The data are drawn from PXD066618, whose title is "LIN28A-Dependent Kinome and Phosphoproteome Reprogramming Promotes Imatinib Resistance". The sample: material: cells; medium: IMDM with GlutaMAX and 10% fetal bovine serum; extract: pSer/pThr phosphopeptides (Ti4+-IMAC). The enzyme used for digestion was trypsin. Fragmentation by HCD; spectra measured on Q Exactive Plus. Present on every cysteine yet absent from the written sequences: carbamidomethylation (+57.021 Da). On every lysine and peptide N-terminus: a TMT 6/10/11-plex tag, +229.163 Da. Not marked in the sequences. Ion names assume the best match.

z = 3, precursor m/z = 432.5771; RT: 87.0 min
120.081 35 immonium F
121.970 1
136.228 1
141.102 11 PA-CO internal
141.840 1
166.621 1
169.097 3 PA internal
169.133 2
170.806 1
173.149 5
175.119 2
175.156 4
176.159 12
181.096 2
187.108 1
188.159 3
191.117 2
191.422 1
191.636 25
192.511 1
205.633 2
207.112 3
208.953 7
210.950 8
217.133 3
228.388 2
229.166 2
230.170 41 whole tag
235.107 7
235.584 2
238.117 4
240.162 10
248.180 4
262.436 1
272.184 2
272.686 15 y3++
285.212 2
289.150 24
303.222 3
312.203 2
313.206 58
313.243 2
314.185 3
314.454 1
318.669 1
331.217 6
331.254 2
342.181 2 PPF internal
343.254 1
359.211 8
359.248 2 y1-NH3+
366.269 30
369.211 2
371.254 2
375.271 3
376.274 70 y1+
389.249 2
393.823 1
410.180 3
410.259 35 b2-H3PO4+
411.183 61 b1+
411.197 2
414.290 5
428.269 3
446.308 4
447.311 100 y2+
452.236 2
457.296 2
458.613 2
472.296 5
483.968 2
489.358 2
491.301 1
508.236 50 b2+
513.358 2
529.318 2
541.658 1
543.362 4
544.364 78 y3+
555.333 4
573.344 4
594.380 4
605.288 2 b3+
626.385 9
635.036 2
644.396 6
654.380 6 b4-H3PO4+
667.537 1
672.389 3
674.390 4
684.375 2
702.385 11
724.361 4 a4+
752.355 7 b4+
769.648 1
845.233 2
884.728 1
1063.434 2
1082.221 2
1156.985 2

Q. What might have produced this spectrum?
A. T(+79.97)PPFPAK
Conf.: 0.99
Also possible: nothing close

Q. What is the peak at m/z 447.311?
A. m/z 447.311 is identified as y2+, representing the last 2 residues (AK), charge 1+.

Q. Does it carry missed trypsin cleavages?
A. No site was missed.

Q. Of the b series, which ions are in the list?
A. b1, b2, b3 and b4.